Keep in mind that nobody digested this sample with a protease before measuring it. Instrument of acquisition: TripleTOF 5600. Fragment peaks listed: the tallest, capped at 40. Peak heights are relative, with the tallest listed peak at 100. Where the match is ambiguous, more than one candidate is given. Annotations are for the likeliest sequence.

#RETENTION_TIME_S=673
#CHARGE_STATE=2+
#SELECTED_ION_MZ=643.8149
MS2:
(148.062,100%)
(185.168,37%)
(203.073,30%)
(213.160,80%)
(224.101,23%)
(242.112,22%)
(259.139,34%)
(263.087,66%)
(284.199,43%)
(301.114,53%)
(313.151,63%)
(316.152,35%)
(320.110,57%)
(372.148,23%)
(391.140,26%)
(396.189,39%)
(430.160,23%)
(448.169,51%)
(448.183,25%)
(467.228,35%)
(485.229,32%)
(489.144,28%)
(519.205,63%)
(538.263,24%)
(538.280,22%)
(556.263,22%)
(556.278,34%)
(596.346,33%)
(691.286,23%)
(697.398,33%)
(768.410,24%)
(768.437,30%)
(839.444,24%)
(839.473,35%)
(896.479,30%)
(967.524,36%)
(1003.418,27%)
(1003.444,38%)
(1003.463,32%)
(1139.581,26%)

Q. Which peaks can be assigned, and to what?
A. 148.062 is y1; 263.087 is y2; 320.110 is y3; 391.140 is y4; 448.169 is y5; 519.205 is y6; 691.286 is y8; 1003.444 is y12; 213.160 is b2; 284.199 is b3; 596.346 is b7; 697.398 is b8; 768.437 is b9; 839.473 is b10; 896.479 is b11; 967.524 is b12; 1139.581 is b14; 430.160 is y5-H2O; 185.168 is a2; 242.112 is int PSG; 301.114 is int GAGD; 313.151 is int APSG

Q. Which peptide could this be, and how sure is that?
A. VLAPSGATAAGAGDE
Est. probability: 99%

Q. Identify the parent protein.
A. Ran-binding protein 3 (RANBP3, Q9H6Z4), residues 544 to 558.

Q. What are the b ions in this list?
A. b2, b3, b7, b8, b9, b10, b11, b12 and b14.

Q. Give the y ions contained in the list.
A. y1, y2, y3, y4, y5, y6, y8 and y12.

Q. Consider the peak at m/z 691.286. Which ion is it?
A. mz=691.286; ion=y8; description=the last 8 residues (TAAGAGDE), charge 1+